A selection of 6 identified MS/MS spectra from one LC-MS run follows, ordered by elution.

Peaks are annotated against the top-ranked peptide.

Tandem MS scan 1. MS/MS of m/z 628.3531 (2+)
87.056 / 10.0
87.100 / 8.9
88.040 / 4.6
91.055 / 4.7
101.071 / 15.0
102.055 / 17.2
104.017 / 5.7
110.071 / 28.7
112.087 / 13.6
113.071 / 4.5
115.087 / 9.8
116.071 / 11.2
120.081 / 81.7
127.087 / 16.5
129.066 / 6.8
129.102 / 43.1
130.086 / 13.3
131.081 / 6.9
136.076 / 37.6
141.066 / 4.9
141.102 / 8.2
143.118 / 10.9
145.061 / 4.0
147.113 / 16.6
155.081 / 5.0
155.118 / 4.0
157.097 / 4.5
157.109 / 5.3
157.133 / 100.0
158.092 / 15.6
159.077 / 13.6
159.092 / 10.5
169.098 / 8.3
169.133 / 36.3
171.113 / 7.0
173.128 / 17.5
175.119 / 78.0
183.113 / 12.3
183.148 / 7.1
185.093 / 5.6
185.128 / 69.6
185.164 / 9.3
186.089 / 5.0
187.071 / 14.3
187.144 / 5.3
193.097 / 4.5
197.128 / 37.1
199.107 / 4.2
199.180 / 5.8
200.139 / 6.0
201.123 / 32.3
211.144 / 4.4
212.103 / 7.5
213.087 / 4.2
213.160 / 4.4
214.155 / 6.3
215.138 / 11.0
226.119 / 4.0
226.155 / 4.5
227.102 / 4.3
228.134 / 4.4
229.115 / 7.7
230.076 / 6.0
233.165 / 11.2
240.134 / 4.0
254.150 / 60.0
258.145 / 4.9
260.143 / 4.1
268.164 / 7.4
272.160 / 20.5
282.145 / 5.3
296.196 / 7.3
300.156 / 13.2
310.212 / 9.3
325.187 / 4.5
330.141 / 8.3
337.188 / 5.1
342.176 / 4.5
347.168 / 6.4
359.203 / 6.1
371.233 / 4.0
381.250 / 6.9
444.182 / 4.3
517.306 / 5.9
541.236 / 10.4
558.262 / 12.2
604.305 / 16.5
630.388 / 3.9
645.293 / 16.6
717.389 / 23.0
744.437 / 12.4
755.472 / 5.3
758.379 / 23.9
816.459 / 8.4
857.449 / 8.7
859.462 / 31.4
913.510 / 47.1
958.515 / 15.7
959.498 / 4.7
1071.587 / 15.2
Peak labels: y1 (175.12); y3 (347.17); y6 (604.31); y7 (717.39); y8 (816.46); y9 (913.51); y11 (1071.59); b2 (185.13); b3 (272.16); y1-H2O (157.11); y1-NH3 (158.09); y3-NH3 (330.14); b3-H2O (254.15); b4-H2O (325.19); a2 (157.13); int. AVG (228.13); int. SAV-H2O (240.13); int. SAV (258.15); int. APV (268.16); int. PVL (310.21); int. APVL (381.25); imm. D (88.04); imm. R-NH3 (112.09)
Sequence: ALSAPVLSAVGDR 0.99
Formula: C54H94N16O18; Share of listed intensity explained: 37%

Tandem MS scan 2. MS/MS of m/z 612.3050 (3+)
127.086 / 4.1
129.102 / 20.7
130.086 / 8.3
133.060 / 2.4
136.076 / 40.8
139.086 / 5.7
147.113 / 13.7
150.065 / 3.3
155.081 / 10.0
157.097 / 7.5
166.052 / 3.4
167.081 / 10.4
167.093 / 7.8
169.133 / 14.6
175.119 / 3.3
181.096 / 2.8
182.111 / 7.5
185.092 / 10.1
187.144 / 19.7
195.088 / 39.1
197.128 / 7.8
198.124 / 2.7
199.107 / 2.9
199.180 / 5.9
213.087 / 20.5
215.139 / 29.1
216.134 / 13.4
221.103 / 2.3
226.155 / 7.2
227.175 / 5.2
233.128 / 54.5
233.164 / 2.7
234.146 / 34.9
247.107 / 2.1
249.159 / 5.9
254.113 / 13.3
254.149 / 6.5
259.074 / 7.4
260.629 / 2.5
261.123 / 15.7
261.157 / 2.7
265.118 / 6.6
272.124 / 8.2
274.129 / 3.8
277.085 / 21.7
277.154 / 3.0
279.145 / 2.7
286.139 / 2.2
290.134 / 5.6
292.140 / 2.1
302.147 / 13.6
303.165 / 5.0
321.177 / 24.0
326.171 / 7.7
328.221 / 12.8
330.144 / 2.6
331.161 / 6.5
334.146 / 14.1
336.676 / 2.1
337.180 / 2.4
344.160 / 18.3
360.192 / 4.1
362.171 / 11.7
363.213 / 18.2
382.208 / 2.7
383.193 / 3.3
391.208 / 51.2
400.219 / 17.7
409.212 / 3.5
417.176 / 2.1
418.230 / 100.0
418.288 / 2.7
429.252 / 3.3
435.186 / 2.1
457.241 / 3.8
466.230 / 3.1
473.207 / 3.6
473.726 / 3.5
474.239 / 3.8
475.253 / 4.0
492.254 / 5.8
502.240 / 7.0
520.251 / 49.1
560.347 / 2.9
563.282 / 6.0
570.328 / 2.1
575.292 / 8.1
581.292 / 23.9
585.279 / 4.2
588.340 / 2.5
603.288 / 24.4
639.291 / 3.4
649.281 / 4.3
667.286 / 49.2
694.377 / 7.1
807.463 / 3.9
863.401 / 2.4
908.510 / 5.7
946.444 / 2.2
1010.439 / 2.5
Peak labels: y1 (147.11); y2 (234.15); y3 (321.18); y4 (418.23); y5 (581.29); y6 (694.38); y7 (807.46); y8 (908.51); b2 (195.09); b3 (292.14); b4 (391.21); b5 (520.25); b5++ (260.63); b6 (667.29); b6++ (334.15); y1-H2O (129.10); y1-NH3 (130.09); y2-H2O (216.13); y3-H2O (303.17); y4-H2O (400.22); y5-H2O (563.28); b3-H2O (274.13); b5-H2O (502.24); b6-CH4SO (603.29); b6-H2O (649.28); b8-CH4SO (863.40); b9-H2O (1010.44); a2 (167.09); a4 (363.21); a5 (492.25); a6 (639.29); int. GP-CO (127.09); int. GP (155.08); int. PS-CO (157.10); int. PS-H2O (167.08); int. PV-CO (169.13); int. PS (185.09); int. TL-CO (187.14); int. PV (197.13); int. LL-CO (199.18); int. TL (215.14); int. LL (227.18); int. PY-CO (233.13); int. YT-H2O (247.11); int. LY-CO (249.16); int. PSS-H2O (254.11); int. GPV (254.15); int. EM(+15.99)-H2O (259.07); int. PY (261.12); int. YT (265.12); int. PSS (272.12); int. EM(+15.99) (277.09); int. LY (277.15); int. PVE (326.17); int. TLL (328.22); int. PYT-H2O (344.16); int. PYT (362.17); int. GPVE (383.19); int. YPSS (435.19); int. PVEM(+15.99) (473.21); int. PYTL (475.25); int. PYTLL (588.34); imm. Y (136.08)
Sequence: HGPVEM(+15.99)PYTLLYPSSK 0.99
Formula: C84H127N19O25S; Share of listed intensity explained: 86%

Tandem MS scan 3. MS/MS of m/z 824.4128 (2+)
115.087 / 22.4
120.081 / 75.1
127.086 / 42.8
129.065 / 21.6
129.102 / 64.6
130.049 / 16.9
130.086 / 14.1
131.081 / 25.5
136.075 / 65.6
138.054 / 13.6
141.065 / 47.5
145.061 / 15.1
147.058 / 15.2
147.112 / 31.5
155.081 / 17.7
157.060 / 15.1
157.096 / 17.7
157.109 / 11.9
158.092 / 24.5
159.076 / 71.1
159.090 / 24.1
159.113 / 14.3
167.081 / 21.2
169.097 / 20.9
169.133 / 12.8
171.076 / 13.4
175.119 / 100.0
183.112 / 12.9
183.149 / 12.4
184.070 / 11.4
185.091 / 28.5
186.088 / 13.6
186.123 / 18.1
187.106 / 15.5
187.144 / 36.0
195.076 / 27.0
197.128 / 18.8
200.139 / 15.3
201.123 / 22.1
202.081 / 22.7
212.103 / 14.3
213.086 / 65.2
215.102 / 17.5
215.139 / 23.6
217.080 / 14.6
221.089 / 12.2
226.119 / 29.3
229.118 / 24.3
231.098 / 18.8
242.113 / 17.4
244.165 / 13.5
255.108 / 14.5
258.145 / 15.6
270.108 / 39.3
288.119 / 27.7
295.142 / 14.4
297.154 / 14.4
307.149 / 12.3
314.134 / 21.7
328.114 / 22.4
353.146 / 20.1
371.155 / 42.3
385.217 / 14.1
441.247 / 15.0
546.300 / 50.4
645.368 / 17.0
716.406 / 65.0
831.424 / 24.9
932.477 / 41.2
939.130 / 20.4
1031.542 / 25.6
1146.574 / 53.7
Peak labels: y1 (175.12); y5 (546.30); y6 (645.37); y7 (716.41); y8 (831.42); y9 (932.48); y10 (1031.54); y11 (1146.57); b2 (159.08); b3 (288.12); y1-H2O (157.11); y1-NH3 (158.09); y3-NH3 (385.22); b2-H2O (141.07); b3-H2O (270.11); b4-H2O (371.16); a2 (131.08)
Sequence: GTETIDVTDAVGSNIR 0.99
Formula: C67H114N20O28; Share of listed intensity explained: 36%

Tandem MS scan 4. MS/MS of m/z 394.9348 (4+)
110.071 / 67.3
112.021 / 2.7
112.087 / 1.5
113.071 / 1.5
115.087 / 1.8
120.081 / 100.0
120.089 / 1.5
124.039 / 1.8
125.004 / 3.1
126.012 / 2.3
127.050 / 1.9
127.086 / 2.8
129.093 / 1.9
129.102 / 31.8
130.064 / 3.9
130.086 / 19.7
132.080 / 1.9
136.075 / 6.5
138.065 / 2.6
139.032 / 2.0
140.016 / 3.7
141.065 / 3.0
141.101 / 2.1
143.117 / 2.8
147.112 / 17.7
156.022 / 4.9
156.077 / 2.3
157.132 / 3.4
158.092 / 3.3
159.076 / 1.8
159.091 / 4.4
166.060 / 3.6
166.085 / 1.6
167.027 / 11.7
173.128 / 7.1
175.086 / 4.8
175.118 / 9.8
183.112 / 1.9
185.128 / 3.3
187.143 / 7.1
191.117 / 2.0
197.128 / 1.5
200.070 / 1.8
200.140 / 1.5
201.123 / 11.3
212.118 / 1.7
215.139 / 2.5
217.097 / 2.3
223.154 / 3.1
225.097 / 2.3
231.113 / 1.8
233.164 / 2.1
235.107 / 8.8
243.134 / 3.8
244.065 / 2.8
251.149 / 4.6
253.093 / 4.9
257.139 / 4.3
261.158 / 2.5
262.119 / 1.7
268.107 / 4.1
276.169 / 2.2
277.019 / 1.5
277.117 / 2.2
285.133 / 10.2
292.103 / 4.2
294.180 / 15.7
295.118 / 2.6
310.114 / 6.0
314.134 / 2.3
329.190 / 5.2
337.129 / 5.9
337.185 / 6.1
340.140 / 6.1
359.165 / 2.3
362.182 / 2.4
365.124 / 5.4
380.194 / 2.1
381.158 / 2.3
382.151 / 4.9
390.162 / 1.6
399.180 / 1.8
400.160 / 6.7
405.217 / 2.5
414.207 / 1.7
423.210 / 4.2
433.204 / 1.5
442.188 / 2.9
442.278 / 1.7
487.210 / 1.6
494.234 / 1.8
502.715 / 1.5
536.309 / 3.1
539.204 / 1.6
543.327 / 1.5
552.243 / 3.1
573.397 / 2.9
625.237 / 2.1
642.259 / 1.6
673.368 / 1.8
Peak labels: y1 (147.11); y2 (294.18); y3++ (212.12); y4 (536.31); y5 (673.37); y5++ (337.19); y7++ (423.21); b3 (400.16); y1-H2O (129.10); y1-NH3 (130.09); y2-H2O (276.17); y3-H2O (405.22); y7-H2O++ (414.21); b3-H2O (382.15); a2 (235.11); int. LE-CO (215.14); int. HL-CO (223.15); int. DH-CO (225.10); int. LE (243.13); int. HL (251.15); int. DH (253.09); int. FH-CO (257.14); int. FN (262.12); int. EF (277.12); int. FH (285.13); int. GDH (310.11); int. HLE-H2O (362.18); int. HLE (380.19); int. HFN (399.18); imm. H (110.07); imm. F (120.08)
Sequence: DFHFNAGDHLEFK 0.99
Formula: C73H97N19O21; Share of listed intensity explained: 61%

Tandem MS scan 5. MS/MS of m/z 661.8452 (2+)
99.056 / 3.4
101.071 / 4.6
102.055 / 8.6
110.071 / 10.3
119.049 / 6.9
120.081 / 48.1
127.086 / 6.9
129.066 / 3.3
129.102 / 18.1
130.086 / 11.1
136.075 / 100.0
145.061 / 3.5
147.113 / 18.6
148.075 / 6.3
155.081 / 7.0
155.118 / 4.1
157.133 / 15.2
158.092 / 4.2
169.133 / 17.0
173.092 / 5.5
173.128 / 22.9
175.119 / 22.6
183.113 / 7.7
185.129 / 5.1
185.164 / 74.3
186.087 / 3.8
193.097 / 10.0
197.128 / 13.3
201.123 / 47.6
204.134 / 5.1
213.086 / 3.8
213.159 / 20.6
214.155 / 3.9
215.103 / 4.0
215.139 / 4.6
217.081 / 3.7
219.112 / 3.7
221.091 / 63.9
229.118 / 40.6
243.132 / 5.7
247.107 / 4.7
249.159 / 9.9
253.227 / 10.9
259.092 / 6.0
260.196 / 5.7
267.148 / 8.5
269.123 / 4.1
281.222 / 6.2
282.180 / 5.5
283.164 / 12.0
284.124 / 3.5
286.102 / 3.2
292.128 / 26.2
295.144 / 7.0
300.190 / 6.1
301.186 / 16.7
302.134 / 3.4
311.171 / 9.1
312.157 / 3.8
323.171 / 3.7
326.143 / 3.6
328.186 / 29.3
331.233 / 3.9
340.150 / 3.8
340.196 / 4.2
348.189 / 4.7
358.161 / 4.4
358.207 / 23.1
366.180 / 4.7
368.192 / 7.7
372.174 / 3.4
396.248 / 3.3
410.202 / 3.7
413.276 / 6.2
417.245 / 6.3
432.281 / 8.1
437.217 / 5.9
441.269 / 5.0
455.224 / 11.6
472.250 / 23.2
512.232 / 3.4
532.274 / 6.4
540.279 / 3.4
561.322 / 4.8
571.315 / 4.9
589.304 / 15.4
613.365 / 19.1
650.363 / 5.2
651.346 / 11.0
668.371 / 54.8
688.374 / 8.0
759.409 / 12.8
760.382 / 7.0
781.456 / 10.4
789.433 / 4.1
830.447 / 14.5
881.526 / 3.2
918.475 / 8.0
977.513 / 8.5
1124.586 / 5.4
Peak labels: y1 (147.11); y2 (260.20); y3 (331.23); y4 (432.28); y5 (561.32); y7 (789.43); y8 (918.48); b2 (221.09); b3 (292.13); y1-H2O (129.10); y1-NH3 (130.09); a2 (193.10); int. ETA-H2O (284.12); int. ETA (302.13); int. EEV-H2O (340.15); int. EEV (358.16); int. IEE (372.17); imm. E (102.06); imm. Y (136.08)
Sequence: YGAIEEVETAIK 0.99
Formula: C59H95N13O21; Share of listed intensity explained: 26%
Looks chimeric with: LVDLVIPVNGPGK (2+, m/z 660.90): y2 (204.13); b2 (213.16); y3 (301.19); b3 (328.19); y4 (358.21); b4 (441.27); y5 (472.25); y6 (571.32); y7 (668.37); y8 (781.46)

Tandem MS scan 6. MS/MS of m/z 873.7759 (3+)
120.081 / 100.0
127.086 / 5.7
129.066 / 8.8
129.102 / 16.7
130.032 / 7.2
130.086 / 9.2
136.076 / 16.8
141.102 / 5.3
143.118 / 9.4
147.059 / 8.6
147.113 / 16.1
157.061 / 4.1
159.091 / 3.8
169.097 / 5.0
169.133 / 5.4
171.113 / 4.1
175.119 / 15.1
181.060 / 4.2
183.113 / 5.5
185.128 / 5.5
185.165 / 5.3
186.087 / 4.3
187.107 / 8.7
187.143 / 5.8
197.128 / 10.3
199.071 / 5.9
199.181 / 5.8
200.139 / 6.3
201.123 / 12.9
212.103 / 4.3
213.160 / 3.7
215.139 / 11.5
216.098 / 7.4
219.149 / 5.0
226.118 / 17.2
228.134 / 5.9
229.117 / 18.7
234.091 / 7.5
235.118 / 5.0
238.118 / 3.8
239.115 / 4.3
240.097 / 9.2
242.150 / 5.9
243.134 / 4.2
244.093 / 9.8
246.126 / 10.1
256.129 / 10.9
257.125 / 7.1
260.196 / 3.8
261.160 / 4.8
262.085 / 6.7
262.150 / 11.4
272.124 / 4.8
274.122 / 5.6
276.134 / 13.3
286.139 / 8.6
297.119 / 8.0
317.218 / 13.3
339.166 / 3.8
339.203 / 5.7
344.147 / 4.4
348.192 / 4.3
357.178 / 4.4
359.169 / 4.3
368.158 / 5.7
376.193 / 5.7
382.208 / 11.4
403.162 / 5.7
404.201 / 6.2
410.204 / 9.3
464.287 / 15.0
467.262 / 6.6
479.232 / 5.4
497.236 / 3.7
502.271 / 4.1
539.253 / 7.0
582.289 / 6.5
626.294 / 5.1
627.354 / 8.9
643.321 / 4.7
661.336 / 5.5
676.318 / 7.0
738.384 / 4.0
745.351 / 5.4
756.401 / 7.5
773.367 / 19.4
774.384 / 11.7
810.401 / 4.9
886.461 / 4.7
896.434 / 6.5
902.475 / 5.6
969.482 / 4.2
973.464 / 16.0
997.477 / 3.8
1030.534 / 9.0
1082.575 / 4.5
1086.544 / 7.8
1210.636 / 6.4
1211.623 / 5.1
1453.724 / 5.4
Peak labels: y1 (147.11); y2 (260.20); y3 (317.22); y4 (464.29); y5 (627.35); y7 (902.48); y9 (1030.53); b2 (257.13); b6 (661.34); y1-H2O (129.10); y1-NH3 (130.09); y6-NH3 (738.38); b2-H2O (239.12); b2-NH3 (240.10); b3-NH3 (297.12); b4-NH3 (410.20); b5-NH3 (497.24); b6-H2O (643.32); b7-H2O (756.40); int. GDV (272.12); int. GAF (276.13); int. IGD (286.14); int. DVE (344.15); int. ISF (348.19); int. YFG (368.16); imm. F (120.08); imm. Y (136.08)
Sequence: QQGISFLIGDVESSQGAFQYFGLK 0.90
Formula: C120H179N29O37; Share of listed intensity explained: 38%

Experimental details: Proteolysis was carried out with trypsin. Method used for fragmentation: HCD.